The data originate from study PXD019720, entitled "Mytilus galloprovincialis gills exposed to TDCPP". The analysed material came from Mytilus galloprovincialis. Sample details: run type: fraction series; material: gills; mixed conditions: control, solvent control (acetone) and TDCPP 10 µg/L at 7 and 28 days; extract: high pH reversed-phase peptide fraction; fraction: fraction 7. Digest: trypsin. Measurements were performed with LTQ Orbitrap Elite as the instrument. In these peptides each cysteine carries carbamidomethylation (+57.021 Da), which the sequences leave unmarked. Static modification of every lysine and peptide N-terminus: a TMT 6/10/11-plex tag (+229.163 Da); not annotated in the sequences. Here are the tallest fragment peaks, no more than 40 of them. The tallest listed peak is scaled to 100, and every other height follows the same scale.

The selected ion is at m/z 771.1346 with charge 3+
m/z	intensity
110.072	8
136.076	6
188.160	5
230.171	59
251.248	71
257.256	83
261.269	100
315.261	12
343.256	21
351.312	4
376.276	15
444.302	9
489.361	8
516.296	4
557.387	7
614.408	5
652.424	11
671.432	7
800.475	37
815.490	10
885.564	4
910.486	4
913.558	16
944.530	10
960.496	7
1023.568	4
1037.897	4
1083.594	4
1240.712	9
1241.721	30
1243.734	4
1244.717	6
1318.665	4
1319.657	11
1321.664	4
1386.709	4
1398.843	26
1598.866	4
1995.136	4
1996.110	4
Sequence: ITLGGEIPKEYYLK
Est. probability: 99%
Modified residues: only the fixed ones | Monoisotopic mass: 2310.3808 Da | Bond coverage: 12 of 13 | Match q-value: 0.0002 | Protein: SEC14-like protein 2 (MGAL_10B039695, A0A8B6CWH3) | Protein's organism: Mytilus galloprovincialis | Residues the ladder does not order: P8-K9
Fragment matches:
110.072	8	n/a
136.076	6	imm(Y)
188.160	5	n/a
230.171	59	tag ion
251.248	71	n/a
257.256	83	n/a
261.269	100	n/a
315.261	12	a1
343.256	21	b1
351.312	4	n/a
376.276	15	y1
444.302	9	b2
489.361	8	y2
516.296	4	n/a
557.387	7	b3
614.408	5	b4
652.424	11	y3
671.432	7	b5
800.475	37	b6
815.490	10	y4
885.564	4	a7
910.486	4	internal PKEYY
913.558	16	b7
944.530	10	y5
960.496	7	n/a
1023.568	4	internal PKEYYL
1037.897	4	n/a
1083.594	4	n/a
1240.712	9	n/a
1241.721	30	n/a
1243.734	4	n/a
1244.717	6	n/a
1318.665	4	n/a
1319.657	11	n/a
1321.664	4	n/a
1386.709	4	n/a
1398.843	26	y7
1598.866	4	n/a
1995.136	4	n/a
1996.110	4	n/a